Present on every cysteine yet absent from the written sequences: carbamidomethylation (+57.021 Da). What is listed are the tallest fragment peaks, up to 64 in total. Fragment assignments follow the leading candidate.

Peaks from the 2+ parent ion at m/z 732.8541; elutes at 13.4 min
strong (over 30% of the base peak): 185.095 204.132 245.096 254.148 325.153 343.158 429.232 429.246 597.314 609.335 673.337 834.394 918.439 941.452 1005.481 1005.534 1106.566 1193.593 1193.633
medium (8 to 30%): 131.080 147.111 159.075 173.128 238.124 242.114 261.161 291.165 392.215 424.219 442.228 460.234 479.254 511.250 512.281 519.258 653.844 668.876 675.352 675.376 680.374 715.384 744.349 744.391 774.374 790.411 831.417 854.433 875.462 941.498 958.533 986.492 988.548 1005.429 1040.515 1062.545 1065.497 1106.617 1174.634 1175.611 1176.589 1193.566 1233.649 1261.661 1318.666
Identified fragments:
m/z 147.111: y1
m/z 204.132: y2
m/z 429.246: y5
m/z 673.337: y7
m/z 831.417: y9
m/z 918.439: y10
m/z 1005.481: y11
m/z 159.075: b2
m/z 460.234: b5
m/z 512.281: y6-CH4SO
m/z 609.335: y7-CH4SO
m/z 680.374: y8-CH4SO
m/z 854.433: y10-CH4SO
m/z 242.114: b3-H2O
m/z 343.158: b4-H2O
m/z 442.228: b5-H2O
m/z 774.374: b9-H2O
m/z 131.080: a2
Matches:
1. SATTVSSSAPM[Oxidation]PAGGK (prob. 0.99)
Modifications: oxidation on M11
Molecular formula: C59H101N17O24S
Bonds covered: 8 of 15
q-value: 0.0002
Protein: Spermatogenesis-associated protein 20 (Spata20, Q80YT5)
Position in protein: 36-51
Protein's organism: Mus musculus
Order not shown by the fragments: S1-A2, T3-V5, S8-A9, P10-M11, P12-G14

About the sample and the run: Species: Mus musculus. Experimental condition: material: testis; genotype: PRSS37-EGFP knock-in heterozygous; extract: anti-GFP immunoprecipitation. The protease used was trypsin. Which instrument? TripleTOF 5600.